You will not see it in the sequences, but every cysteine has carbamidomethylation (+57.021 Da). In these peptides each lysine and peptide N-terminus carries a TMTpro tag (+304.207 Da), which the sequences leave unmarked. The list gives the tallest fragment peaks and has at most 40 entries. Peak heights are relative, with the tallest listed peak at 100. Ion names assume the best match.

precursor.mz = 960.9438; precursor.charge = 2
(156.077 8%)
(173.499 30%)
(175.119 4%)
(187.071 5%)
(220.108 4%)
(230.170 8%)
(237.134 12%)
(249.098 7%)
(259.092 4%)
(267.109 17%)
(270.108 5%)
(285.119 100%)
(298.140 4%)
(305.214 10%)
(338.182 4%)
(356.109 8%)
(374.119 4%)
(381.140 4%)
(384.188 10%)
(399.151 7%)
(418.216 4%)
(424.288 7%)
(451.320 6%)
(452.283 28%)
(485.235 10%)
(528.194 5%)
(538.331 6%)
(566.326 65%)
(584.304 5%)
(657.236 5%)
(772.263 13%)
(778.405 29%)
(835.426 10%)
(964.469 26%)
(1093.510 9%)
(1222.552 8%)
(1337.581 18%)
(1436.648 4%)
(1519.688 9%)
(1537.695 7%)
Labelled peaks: {"internal-GE": 187.071, "internal-VH": 237.134, "internal-EE": 259.092, "y2-H2O": 267.109, "internal-PDG": 270.108, "y2": 285.119, "intact tag": 305.214, "internal-TVH": 338.182, "internal-EED-H2O": 356.109, "internal-EED": 374.119, "y3": 384.188, "internal-PDGE": 399.151, "a1": 424.288, "b1": 452.283, "y4": 485.235, "internal-PDGEE": 528.194, "a2": 538.331, "b2": 566.326, "y5": 584.304, "internal-PDGEEE": 657.236, "b4": 778.405, "b5": 835.426, "b6": 964.469, "b7": 1093.510, "b8": 1222.552, "b9": 1337.581, "b10": 1436.648, "b11-H2O": 1519.688, "b11": 1537.695}
Possible peptides:
#1 FNPDGEEEDVTVHE, 0.99
Precursor mass error: +1.1 ppm
Intensity explained: 83%
Bond coverage: 11 of 13

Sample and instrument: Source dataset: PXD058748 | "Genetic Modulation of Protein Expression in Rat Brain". The origin of the sample is Rattus norvegicus. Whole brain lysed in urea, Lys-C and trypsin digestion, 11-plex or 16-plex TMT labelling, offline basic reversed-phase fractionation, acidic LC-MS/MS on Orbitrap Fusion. Sample details: material: whole brain. The digest was prepared with trypsin. These are HCD spectra acquired on Orbitrap Fusion.